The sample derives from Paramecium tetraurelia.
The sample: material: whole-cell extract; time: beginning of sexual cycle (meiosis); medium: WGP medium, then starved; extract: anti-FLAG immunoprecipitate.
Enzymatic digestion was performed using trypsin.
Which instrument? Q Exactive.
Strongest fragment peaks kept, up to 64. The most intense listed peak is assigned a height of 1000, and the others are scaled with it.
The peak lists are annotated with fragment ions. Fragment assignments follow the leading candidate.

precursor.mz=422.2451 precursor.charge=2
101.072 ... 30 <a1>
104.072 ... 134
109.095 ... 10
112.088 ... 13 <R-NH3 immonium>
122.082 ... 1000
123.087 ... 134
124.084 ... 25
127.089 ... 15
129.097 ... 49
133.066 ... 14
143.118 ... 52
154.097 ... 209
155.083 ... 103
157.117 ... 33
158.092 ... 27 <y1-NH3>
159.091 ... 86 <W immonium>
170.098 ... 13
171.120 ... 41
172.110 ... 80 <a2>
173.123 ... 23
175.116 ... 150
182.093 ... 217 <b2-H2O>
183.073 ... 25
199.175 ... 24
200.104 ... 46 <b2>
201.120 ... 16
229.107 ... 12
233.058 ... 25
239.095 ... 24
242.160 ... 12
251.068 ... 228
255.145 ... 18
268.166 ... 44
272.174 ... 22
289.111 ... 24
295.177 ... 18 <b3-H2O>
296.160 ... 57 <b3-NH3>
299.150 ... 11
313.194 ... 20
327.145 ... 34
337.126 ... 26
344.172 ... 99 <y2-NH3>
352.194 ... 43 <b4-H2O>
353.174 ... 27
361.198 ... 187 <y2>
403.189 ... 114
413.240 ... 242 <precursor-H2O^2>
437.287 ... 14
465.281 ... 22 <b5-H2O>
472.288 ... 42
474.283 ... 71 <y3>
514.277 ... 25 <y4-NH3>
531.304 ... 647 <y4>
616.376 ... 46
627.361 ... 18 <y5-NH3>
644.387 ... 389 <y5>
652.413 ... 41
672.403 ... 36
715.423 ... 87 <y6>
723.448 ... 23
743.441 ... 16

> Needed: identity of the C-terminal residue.
R = arginine.

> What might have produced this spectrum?
QAIGIWR
P(correct): 0.99
Lower-ranked matches: nothing close

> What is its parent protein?
60S ribosomal protein L37a (GSPATT00022135001, A0E0Z9), residues 50 to 56; it is shared, with other genes numbering 9.

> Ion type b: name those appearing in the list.
b2.

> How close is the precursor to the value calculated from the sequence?
Calculated m/z: 422.2454; error: -0.7 ppm.

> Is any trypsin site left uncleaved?
The peptide contains none.